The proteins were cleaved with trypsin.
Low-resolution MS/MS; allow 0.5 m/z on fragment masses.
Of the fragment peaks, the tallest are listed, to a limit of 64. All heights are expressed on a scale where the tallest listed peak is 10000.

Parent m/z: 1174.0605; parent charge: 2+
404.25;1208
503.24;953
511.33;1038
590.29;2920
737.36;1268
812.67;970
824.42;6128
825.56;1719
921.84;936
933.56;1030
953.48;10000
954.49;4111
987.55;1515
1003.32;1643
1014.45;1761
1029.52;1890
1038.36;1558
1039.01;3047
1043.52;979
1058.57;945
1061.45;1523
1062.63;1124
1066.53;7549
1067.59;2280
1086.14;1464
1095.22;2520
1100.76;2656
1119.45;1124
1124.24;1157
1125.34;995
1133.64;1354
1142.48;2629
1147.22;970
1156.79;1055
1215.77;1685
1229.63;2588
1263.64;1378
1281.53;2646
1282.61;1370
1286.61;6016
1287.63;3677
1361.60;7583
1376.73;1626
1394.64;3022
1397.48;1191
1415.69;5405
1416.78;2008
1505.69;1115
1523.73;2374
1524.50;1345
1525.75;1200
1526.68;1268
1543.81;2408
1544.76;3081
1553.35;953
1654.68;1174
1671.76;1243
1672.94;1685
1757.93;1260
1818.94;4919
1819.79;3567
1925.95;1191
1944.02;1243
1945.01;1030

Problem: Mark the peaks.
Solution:
  404.25 y4+
  503.24 y5+ +V
  590.29 y6+ +S
  737.36 y7+ +F
  824.42 y8+ +S
  953.48 y9+ +E
  1066.53 y10+ +I
  1229.63 y11+ +Y
  1286.61 y12+ +G
  1415.69 y13+ +E
  1543.81 y14+ +Q
  1671.76 y15+ +Q
  1818.94 y16+ +M(+15.99)
  1095.22 y20++
  1061.45 b10+
  1281.53 b12+ +GY
  1394.64 b13+ +I
  1523.73 b14+ +E
  1757.93 b16+ +SF
  1944.02 b18+ +SV
  1526.68 y14-NH3+
  1029.52 y19-H2O++
  1086.14 y20-H2O++
  511.33 b6-H2O+
  1043.52 b10-H2O+
  1263.64 b12-H2O+
  1376.73 b13-H2O+
  1505.69 b14-H2O+
  1925.95 b18-H2O+
  825.56 y8+ iso1
  954.49 y9+ iso1
  1062.63 b10+ iso1
  1067.59 y10+ iso1
  1282.61 b12+ iso1
  1287.63 y12+ iso1
  1416.78 y13+ iso1
  1819.79 y16+ iso1
  1945.01 b18+ iso1

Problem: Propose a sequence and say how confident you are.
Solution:
#1 SAIASVM(+15.99)QQEGYIESFSVAGEK (prob. 99%)

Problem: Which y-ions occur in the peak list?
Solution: y4, y5, y6, y7, y8, y9, y10, y11, y12, y13, y14, y15, y16 and y20.

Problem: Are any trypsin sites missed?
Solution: Zero missed sites.